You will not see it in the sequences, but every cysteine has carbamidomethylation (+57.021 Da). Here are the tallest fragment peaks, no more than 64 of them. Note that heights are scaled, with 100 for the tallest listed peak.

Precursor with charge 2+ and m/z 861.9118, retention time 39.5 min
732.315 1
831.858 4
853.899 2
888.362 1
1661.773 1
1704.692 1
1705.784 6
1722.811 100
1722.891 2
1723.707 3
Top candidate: KDESENNAGEIEFIK
Estimated probability: 0.60
Precursor neutral mass: 1721.809 Da
Fragment matches:
- parent, 1722.81
- b13++, 732.32
- b8, 888.36

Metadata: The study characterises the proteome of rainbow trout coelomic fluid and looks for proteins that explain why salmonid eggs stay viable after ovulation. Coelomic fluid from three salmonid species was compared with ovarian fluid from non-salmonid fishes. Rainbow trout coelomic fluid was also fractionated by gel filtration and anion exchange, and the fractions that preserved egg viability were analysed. Proteolysis: trypsin. Instrument of acquisition: timsTOF Pro.